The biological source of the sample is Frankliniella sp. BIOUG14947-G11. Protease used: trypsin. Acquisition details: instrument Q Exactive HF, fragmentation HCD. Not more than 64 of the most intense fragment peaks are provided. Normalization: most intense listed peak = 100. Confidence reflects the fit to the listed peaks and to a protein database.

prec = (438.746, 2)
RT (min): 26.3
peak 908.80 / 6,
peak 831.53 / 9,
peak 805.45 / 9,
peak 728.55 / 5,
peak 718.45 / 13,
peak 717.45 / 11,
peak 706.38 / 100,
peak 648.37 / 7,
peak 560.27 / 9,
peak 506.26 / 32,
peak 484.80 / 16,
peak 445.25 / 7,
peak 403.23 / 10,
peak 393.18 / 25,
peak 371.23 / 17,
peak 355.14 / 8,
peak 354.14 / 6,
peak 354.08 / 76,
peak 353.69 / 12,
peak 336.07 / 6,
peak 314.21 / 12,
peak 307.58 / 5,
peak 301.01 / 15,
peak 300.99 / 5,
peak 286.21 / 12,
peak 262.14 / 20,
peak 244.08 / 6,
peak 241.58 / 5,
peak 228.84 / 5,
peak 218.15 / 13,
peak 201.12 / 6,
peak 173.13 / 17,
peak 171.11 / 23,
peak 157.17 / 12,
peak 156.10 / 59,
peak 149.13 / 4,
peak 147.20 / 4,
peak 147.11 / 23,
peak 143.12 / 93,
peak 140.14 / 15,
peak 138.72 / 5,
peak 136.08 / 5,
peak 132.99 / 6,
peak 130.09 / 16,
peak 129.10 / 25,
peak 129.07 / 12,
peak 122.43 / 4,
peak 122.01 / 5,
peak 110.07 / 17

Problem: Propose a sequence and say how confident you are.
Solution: AVK[Lactyl]LMDK, 0.90

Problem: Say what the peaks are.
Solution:
m/z 129.10: y1-H2O
m/z 130.09: y1-NH3
m/z 143.12: a2
m/z 147.11: y1
m/z 171.11: b2
m/z 262.14: y2
m/z 286.21: K[Lactyl]L-CO internal
m/z 314.21: K[Lactyl]L internal
m/z 353.69: y5++
m/z 371.23: b3
m/z 393.18: y3
m/z 403.23: y6++
m/z 445.25: K[Lactyl]LM internal
m/z 506.26: y4
m/z 560.27: K[Lactyl]LMD internal
m/z 706.38: y5
m/z 805.45: y6

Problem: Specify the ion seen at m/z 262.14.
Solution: m/z 262.14 is due to y2, that is, the last 2 residues (DK), charge 1+.

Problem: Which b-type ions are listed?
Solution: b2 and b3.